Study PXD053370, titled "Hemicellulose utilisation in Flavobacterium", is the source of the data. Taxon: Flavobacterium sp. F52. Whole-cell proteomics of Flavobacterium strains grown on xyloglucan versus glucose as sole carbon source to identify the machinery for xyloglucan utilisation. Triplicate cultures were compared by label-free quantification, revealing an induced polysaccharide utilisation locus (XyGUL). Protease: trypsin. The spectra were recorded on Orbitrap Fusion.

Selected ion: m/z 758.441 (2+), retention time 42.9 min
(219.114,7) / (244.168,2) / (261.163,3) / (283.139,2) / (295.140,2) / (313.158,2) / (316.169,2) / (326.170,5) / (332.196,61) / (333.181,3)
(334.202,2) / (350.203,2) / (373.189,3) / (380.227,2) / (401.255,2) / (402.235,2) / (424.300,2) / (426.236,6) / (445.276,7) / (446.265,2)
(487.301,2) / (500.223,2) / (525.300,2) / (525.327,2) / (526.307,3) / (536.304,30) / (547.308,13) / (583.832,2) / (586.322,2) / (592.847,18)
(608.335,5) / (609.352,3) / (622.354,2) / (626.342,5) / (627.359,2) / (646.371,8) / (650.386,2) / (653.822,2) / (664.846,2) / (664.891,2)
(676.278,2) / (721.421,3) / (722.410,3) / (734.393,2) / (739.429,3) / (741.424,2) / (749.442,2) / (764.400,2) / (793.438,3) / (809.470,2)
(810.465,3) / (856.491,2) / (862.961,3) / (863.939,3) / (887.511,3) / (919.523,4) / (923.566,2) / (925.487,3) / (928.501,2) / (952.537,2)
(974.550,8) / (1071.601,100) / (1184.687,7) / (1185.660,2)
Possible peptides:
1) AFLLPSQLVTIADK - 99%
Monoisotopic mass: 1514.8708 Da
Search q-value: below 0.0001
Residues whose order the peaks leave open: A1-F2, A12-K14
Assigned peaks: 333.181 = y3 | 446.265 = y4 | 547.308 = y5 | 646.371 = y6 | 380.227 = y7++ | 887.511 = y8 | 974.550 = y9 | 1071.601 = y10 | 536.304 = y10++ | 1184.687 = y11 | 592.847 = y11++ | 219.114 = b2 | 332.196 = b3 | 445.276 = b4 | 583.832 = y11-H2O++ | 952.537 = b9-NH3 | 749.442 = precursor-H2O++ | 426.236 = int LPSQ | 525.300 = int PSQLV